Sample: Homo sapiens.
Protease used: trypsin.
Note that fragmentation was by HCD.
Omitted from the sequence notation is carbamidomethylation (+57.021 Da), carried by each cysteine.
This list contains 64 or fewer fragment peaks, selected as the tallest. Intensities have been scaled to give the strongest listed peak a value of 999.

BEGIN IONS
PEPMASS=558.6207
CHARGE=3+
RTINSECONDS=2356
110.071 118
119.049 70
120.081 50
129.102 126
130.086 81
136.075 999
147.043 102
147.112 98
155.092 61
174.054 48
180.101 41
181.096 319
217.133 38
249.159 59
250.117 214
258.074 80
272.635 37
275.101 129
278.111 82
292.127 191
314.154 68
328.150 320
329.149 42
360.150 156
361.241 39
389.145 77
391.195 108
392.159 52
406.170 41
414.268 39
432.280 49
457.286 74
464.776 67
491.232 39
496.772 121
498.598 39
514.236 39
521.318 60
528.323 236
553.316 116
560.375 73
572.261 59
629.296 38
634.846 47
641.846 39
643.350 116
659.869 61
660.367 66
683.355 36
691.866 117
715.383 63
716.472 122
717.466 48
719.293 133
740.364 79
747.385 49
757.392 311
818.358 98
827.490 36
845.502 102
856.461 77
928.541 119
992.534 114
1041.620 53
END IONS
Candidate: YQNYIM(ox)EGVKATIK
How sure: 99%
Modified residues: oxidation on M6
Error: -5.5 ppm
Bond coverage: 10 of 13
From protein: E3 ubiquitin-protein ligase RNF114 (RNF114, Q9Y508)
Location: 113-126
Organism: Homo sapiens
Matched peaks:
129.102 y1-H2O
130.086 y1-NH3
136.075 immonium Y
147.112 y1
275.101 b2-NH3
292.127 b2
361.241 y3
389.145 b3-NH3
391.195 internal NYI
406.170 b3
414.268 y4-H2O
432.280 y4
464.776 y9-CH4SO 2+
496.772 y9 2+
521.318 y10-CH4SO 2+
553.316 y10 2+
560.375 y5
634.846 y11 2+
659.869 y12-CH4SO 2+
660.367 y12-CH4SO 2+ isotope
683.355 y12-NH3 2+
691.866 y12 2+
716.472 y7
747.385 y13-NH3 2+
827.490 y8-H2O
845.502 y8
928.541 y9-CH4SO
992.534 y9
1041.620 y10-CH4SO